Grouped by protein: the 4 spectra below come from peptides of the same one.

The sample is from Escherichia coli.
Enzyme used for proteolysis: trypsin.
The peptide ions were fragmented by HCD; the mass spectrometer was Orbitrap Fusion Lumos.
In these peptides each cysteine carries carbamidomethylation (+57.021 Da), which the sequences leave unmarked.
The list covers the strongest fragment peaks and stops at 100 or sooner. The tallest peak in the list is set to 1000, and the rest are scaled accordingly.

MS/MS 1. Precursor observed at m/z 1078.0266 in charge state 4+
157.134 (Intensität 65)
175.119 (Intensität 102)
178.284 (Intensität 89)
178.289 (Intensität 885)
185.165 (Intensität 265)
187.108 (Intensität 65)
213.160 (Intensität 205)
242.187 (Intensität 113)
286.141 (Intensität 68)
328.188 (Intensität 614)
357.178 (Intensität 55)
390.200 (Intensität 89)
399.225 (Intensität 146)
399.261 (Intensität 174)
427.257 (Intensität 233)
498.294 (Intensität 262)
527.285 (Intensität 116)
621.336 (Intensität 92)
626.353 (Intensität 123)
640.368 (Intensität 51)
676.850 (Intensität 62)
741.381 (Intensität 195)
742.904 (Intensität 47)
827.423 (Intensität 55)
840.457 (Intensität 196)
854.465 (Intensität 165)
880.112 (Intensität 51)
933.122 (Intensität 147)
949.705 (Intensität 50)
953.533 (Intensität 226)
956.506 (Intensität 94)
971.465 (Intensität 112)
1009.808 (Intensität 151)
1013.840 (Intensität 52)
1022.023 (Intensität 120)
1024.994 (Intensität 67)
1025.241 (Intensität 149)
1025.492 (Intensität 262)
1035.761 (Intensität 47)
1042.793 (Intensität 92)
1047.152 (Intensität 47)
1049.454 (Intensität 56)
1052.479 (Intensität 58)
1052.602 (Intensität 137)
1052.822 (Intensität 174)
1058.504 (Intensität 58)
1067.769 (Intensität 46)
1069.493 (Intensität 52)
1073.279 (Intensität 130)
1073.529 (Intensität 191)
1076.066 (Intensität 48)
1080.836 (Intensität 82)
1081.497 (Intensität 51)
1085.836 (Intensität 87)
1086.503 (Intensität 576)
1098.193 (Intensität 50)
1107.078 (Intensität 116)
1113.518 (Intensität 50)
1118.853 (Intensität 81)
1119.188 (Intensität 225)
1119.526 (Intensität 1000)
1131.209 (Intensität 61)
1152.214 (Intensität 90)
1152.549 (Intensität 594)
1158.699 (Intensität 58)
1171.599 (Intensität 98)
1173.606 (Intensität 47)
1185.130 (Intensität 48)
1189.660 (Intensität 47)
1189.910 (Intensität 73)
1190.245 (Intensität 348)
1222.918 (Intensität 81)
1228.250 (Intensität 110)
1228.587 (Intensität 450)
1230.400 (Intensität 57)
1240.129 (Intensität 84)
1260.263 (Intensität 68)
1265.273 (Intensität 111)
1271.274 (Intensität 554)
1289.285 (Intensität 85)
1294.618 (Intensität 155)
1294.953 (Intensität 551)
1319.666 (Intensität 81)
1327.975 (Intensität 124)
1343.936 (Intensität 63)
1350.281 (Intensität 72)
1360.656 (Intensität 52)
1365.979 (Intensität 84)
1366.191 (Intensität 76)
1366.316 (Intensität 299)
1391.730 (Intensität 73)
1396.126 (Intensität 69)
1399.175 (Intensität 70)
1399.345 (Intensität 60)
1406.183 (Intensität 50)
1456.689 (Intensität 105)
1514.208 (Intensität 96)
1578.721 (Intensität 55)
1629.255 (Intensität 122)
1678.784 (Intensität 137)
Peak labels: 175.119 [y1+], 185.165 [a2+], 213.160 [b2+], 286.141 [internal DVA], 328.188 [b3+], 357.178 [internal QDL], 399.225 [internal VIEG], 399.261 [a4+], 427.257 [b4+], 498.294 [b5+], 621.336 [y11++], 626.353 [b6+], 676.850 [y12-H2O++], 741.381 [b7+], 840.457 [y15++], 854.465 [b8+], 933.122 [y25+++], 953.533 [b9+], 956.506 [y17++], 971.465 [y26+++], 1009.808 [y27+++], 1022.023 [y18++], 1024.994 [y37++++], 1025.241 [y37++++ isotope], 1025.492 [y37++++ 2nd isotope], 1052.602 [b10+], 1052.822 [y28+++], 1073.529 [precursor-H2O++++], 1086.503 [y29+++], 1107.078 [y20++], 1119.526 [y30+++], 1152.549 [y31+++], 1171.599 [y21++], 1190.245 [y32+++], 1228.587 [y33+++], 1240.129 [y22++], 1271.274 [y34+++], 1294.953 [y35+++], 1327.975 [y36+++], 1366.316 [y37+++], 1399.175 [y25++], 1399.345 [y38+++], 1456.689 [y26++], 1514.208 [y27++], 1578.721 [y28++], 1629.255 [y29++], 1678.784 [y30++]
Call: LVDVAQDLVVTEDDCGTHEGIMMTPVIEGGDVKEPLRDR
Confidence: 99%

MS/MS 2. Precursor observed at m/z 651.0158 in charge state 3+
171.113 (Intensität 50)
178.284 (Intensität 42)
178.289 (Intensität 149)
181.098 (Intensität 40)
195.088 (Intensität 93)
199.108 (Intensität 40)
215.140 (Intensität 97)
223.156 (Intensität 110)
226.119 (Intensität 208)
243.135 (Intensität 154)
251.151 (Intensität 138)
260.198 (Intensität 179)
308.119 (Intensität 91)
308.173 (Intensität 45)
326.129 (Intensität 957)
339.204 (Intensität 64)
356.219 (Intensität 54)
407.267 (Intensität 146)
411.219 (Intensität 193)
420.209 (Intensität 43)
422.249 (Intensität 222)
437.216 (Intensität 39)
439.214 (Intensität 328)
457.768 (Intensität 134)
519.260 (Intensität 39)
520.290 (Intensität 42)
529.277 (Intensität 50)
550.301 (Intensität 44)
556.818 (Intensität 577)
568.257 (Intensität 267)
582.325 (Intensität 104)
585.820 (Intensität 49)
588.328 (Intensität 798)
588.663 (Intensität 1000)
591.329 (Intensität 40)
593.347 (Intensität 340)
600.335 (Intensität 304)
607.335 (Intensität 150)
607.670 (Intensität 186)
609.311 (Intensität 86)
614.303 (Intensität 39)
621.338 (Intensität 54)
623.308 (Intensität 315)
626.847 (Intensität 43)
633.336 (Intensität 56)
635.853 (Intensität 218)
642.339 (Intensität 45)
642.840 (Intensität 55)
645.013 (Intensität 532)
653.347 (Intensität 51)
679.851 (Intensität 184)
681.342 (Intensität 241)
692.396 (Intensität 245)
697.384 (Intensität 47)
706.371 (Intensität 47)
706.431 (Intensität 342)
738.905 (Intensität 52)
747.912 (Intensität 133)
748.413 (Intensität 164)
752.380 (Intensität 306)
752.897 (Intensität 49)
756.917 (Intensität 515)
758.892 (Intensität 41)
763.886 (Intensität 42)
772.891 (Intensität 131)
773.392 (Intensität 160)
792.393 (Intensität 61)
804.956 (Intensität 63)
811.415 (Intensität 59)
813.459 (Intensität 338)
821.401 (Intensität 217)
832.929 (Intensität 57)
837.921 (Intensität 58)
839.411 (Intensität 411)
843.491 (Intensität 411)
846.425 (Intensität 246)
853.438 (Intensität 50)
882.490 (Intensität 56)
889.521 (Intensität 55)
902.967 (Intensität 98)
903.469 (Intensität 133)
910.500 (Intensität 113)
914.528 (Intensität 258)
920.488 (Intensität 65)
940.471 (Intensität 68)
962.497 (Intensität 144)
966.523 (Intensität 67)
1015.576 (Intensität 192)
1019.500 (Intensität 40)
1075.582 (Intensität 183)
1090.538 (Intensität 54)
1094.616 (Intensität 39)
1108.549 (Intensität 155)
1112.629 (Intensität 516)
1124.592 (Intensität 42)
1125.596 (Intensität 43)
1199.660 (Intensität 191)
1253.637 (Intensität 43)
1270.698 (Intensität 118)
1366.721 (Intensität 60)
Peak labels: 171.113 [internal PT-CO], 181.098 [internal PT-H2O], 195.088 [internal GH], 199.108 [internal PT], 215.140 [internal IE-CO], 223.156 [internal HI-CO], 243.135 [internal IE], 251.151 [internal HI], 260.198 [y2+], 308.119 [b3-H2O+], 308.173 [internal GHI], 326.129 [b3+], 356.219 [internal IEL], 407.267 [y3+], 411.219 [a4+], 420.209 [b8++], 422.249 [y6++], 437.216 [internal GHIE], 439.214 [b4+], 457.768 [y7++], 519.260 [b10++], 520.290 [internal PTAHI], 556.818 [y9++], 568.257 [b5+], 588.328 [y15+++], 588.663 [y15+++ isotope], 591.329 [y10-H2O++], 593.347 [y4+], 600.335 [y10++], 607.335 [y16+++], 607.670 [y16+++ isotope], 614.303 [b12-H2O++], 623.308 [b12++], 626.847 [y11-H2O++], 635.853 [y11++], 645.013 [precursor-H2O+++], 653.347 [a6+], 679.851 [b13++], 681.342 [b6+], 692.396 [y12++], 706.371 [internal PTAHIW], 706.431 [y5+], 747.912 [y13-H2O++], 748.413 [y13-H2O++ isotope], 752.380 [b7+], 756.917 [y13++], 763.886 [b14-H2O++], 772.891 [b14++], 773.392 [b14++ isotope], 811.415 [a8+], 813.459 [y14++], 821.401 [b8-H2O+], 839.411 [b8+], 843.491 [y6+], 846.425 [b15++], 902.967 [b16++], 903.469 [b16++ isotope], 910.500 [y16++], 914.528 [y7+], 1015.576 [y8+], 1019.500 [b10-H2O+], 1090.538 [b11-H2O+], 1094.616 [y9-H2O+], 1108.549 [b11+], 1112.629 [y9+], 1199.660 [y10+], 1270.698 [y11+]
Call: MGHIELASPTAHIWFLK
Confidence: 99%

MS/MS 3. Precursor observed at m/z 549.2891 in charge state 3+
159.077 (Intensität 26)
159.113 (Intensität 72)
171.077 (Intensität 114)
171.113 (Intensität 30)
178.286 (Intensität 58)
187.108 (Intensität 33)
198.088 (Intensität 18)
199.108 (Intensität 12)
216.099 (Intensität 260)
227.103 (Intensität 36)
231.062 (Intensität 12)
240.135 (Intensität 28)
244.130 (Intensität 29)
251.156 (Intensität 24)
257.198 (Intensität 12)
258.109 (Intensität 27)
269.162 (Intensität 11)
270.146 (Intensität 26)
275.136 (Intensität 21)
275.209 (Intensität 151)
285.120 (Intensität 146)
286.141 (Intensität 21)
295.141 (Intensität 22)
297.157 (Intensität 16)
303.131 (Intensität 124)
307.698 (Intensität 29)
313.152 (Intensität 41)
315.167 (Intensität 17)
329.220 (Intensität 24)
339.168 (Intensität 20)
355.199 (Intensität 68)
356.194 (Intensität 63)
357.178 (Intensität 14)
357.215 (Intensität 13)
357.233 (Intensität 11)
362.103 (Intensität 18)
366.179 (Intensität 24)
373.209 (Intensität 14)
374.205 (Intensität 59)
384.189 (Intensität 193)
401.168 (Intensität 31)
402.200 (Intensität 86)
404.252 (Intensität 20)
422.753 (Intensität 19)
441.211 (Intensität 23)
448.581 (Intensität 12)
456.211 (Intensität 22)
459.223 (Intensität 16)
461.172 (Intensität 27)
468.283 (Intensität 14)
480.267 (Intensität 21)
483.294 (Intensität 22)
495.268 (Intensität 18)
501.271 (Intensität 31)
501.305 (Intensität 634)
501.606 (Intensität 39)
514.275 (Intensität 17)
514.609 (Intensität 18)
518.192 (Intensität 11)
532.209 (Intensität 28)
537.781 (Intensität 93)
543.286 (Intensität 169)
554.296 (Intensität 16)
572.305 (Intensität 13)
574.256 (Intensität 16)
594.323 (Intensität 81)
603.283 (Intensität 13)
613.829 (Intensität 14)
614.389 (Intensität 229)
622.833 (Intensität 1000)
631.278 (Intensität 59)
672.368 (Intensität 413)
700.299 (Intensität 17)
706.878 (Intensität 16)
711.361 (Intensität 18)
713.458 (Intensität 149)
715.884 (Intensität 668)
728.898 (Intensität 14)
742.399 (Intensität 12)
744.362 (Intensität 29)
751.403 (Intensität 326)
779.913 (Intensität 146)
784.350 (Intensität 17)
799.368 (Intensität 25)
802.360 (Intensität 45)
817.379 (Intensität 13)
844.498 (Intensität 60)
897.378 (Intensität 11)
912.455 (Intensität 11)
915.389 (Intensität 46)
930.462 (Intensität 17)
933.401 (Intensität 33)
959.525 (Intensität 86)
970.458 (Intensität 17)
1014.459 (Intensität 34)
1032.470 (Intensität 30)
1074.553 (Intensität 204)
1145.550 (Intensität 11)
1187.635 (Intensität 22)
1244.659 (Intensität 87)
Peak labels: 159.077 [internal AS], 159.113 [internal SV-CO], 171.113 [internal GI], 187.108 [internal SV], 198.088 [b3-H2O+], 199.108 [internal PE-CO], 216.099 [b3+], 227.103 [internal PE], 231.062 [internal DD], 244.130 [internal SVG], 251.156 [y4++], 257.198 [y2-H2O+], 275.136 [a4+], 275.209 [y2+], 285.120 [b4-H2O+], 286.141 [internal GID], 303.131 [b4+], 307.698 [y5++], 315.167 [internal GASV], 355.199 [internal PEK], 357.215 [internal SVGI], 357.233 [y6++], 362.103 [internal DDM], 374.205 [a5+], 384.189 [b5-H2O+], 401.168 [internal GIDD], 402.200 [b5+], 404.252 [y3+], 422.753 [y7++], 441.211 [b6-H2O+], 459.223 [b6+], 461.172 [internal DDMV], 468.283 [internal IPEK], 480.267 [y8++], 483.294 [y4-H2O+], 501.271 [y14+++], 501.305 [y4+], 501.606 [y14+++ isotope], 537.781 [y9++], 543.286 [precursor-H2O+++], 554.296 [b7-H2O+], 572.305 [b7+], 594.323 [y10++], 613.829 [y11-H2O++], 614.389 [y5+], 622.833 [y11++], 672.368 [y12++], 706.878 [y13-H2O++], 713.458 [y6+], 715.884 [y13++], 742.399 [y14-H2O++], 751.403 [y14++], 779.913 [y15++], 784.350 [b9-H2O+], 802.360 [b9+], 844.498 [y7+], 915.389 [b10-H2O+], 933.401 [b10+], 959.525 [y8+], 1014.459 [b11-H2O+], 1032.470 [b11+], 1074.553 [y9+], 1145.550 [b12+], 1187.635 [y10+], 1244.659 [y11+]
Call: SGASVGIDDMVIPEKK
Confidence: 99%

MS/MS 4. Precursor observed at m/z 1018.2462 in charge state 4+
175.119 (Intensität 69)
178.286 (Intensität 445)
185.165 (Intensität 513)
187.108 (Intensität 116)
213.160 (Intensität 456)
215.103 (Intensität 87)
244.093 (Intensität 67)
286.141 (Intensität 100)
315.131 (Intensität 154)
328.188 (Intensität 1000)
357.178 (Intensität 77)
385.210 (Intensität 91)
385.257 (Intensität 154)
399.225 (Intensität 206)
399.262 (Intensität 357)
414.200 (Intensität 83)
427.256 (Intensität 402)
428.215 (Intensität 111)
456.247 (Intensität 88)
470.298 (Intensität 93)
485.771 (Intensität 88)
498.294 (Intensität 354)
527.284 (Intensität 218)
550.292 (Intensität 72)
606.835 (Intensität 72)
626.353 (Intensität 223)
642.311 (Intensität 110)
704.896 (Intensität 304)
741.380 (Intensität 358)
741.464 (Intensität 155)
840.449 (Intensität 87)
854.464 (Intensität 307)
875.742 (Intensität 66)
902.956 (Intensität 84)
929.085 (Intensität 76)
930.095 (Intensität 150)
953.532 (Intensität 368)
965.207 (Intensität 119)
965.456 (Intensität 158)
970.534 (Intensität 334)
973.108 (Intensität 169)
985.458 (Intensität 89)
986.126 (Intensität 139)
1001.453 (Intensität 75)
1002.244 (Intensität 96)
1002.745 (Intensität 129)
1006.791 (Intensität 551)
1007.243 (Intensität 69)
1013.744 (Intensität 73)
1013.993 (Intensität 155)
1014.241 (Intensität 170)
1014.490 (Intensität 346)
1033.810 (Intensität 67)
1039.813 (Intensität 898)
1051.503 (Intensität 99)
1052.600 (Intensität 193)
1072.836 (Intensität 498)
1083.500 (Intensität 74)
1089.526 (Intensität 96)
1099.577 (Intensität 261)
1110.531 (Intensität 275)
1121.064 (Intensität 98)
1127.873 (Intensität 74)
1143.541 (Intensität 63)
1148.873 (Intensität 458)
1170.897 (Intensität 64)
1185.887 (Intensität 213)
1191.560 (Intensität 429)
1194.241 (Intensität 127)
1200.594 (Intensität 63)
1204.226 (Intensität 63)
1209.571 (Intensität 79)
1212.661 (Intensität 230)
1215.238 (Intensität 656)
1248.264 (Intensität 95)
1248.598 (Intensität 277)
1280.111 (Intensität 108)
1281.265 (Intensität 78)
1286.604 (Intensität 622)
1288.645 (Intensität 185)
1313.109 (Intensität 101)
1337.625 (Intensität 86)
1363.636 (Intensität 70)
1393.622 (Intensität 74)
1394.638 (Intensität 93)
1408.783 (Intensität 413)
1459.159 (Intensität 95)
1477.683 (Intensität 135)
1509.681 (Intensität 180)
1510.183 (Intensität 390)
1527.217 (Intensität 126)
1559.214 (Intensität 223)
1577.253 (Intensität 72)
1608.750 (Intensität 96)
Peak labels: 175.119 [y1+], 185.165 [a2+], 187.108 [internal VD-CO], 213.160 [b2+], 215.103 [internal VD], 244.093 [internal QD], 286.141 [internal DVA], 315.131 [internal AQD], 328.188 [b3+], 357.178 [internal QDL], 385.210 [internal VDVA], 385.257 [y3+], 399.225 [internal VIEG], 399.262 [a4+], 414.200 [internal DVAQ], 427.256 [b4+], 428.215 [internal AQDL], 456.247 [internal QDLV], 470.298 [a5+], 485.771 [y9++], 498.294 [b5+], 550.292 [y10++], 606.835 [y11++], 626.353 [b6+], 704.896 [y13++], 741.380 [b7+], 741.464 [y6+], 854.464 [b8+], 930.095 [y25+++], 953.532 [b9+], 965.207 [y35++++], 965.456 [y35++++ isotope], 970.534 [y9+], 973.108 [y26+++], 1002.244 [precursor-CH4SO++++], 1006.791 [y27+++], 1013.744 [precursor-H2O++++], 1013.993 [precursor-NH3++++], 1014.241 [precursor-NH3++++ isotope], 1014.490 [precursor-NH3++++ 2nd isotope], 1039.813 [y28+++], 1052.600 [b10+], 1072.836 [y29+++], 1099.577 [y10+], 1110.531 [y30+++], 1148.873 [y31+++], 1191.560 [y32+++], 1212.661 [y11+], 1215.238 [y33+++], 1248.264 [y34+++], 1248.598 [y34+++ isotope], 1286.604 [y35+++], 1394.638 [y25++], 1408.783 [y13+], 1459.159 [y26++], 1477.683 [b27-NH3++], 1509.681 [y27++], 1510.183 [y27++ isotope], 1527.217 [y28-CH4SO++], 1559.214 [y28++], 1608.750 [y29++]
Call: LVDVAQDLVVTEDDCGTHEGIM[+15.9949]M[+15.9949]TPVIEGGDVKEPLR
Confidence: 99%

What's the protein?
DNA-directed RNA polymerase subunit beta' (rpoC, P0A8T8).

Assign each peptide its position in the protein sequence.
MGHIELASPTAHIWFLK (102-118), SGASVGIDDMVIPEKK (635-650), LVDVAQDLVVTEDDCGTHEGIMMTPVIEGGDVKEPLR (800-836), LVDVAQDLVVTEDDCGTHEGIMMTPVIEGGDVKEPLRDR (800-838).

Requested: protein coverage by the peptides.
72 of 1407 residues covered (5%).